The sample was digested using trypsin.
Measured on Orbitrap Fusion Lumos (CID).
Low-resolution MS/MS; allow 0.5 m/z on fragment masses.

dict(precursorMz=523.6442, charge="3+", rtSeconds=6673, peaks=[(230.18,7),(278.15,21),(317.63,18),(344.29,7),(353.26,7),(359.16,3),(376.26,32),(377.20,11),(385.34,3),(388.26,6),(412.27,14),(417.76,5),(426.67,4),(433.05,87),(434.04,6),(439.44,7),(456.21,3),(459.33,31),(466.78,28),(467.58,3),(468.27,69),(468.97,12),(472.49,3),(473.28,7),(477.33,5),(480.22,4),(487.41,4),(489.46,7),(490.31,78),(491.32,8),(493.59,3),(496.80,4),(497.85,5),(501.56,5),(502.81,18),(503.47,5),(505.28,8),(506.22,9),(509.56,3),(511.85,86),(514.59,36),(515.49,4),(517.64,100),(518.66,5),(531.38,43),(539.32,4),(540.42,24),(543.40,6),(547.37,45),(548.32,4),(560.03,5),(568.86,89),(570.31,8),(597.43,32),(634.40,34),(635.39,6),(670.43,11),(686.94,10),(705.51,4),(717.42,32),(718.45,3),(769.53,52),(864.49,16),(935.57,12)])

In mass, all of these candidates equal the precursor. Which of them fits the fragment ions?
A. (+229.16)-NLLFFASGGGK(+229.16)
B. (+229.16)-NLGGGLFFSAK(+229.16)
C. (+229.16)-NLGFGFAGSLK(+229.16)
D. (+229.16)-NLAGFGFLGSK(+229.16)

(+229.16)-NLLFFASGGGK(+229.16), candidate A.

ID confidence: 99%
Assignments:
| m/z | ion |
|---|---|
| 317.63 | y5²⁺ |
| 353.26 | y6²⁺ |
| 376.26 | y1 |
| 377.20 | y1+i |
| 426.67 | y7²⁺ |
| 433.05 | b5²⁺ |
| 459.33 | b6-H2O²⁺ |
| 468.27 | b6²⁺ |
| 473.28 | y3-NH3 |
| 490.31 | y3 |
| 491.32 | y3+i |
| 502.81 | b7-H2O²⁺ |
| 511.85 | b7²⁺ |
| 517.64 | prec-H2O³⁺ |
| 531.38 | b8-H2O²⁺ |
| 540.42 | b8²⁺ |
| 547.37 | y4 |
| 548.32 | y4+i |
| 568.86 | b9²⁺ |
| 570.31 | b3 |
| 597.43 | b10²⁺ |
| 634.40 | y5 |
| 635.39 | y5+i |
| 705.51 | y6 |
| 717.42 | b4 |
| 718.45 | b4+i |
| 864.49 | b5 |
| 935.57 | b6 |